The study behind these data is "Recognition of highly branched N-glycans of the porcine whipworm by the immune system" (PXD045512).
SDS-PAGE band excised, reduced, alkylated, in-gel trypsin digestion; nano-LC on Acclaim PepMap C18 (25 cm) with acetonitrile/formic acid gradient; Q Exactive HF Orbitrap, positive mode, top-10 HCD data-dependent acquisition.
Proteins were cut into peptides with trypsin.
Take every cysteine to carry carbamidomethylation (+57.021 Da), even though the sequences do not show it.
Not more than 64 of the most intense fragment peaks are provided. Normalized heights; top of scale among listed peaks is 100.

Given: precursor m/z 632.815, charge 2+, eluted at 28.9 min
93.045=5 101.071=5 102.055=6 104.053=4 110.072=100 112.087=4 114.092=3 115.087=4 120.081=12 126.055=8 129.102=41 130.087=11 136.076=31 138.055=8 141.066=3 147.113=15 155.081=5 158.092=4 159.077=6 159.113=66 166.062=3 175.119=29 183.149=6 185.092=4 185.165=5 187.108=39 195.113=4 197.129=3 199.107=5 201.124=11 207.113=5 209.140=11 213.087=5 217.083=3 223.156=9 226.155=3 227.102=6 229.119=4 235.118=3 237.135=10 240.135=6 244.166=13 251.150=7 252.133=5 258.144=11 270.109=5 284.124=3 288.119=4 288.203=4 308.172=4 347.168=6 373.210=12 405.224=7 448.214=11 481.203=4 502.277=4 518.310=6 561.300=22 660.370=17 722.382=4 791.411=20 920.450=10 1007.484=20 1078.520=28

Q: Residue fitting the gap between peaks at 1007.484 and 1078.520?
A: Subtraction gives 71.036, which matches the residue mass of alanine (A) (71.037).

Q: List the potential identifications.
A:
1. SVASEMVLTGN[Deamidated]R: near certain, 98%

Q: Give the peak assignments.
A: y1 (175.119) | y3 (347.168) | y4 (448.214) | y5 (561.300) | y6 (660.370) | y7 (791.411) | y8 (920.450) | y9 (1007.484) | y10 (1078.520) | b2 (187.108) | b3 (258.144) | y1-NH3 (158.092) | b3-H2O (240.135) | a2 (159.113) | int. ASE-H2O (270.109) | int. ASE (288.119) | imm E (102.055) | imm M (104.053) | imm R-NH3 (112.087)

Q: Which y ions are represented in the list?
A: y1, y3, y4, y5, y6, y7, y8, y9 and y10.

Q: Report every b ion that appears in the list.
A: b2 and b3.

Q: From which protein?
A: Probable enoyl-CoA hydratase, mitochondrial (M513_03598, A0A085MEA0), residues 174 to 185 (other genes whose proteins hold it: 1).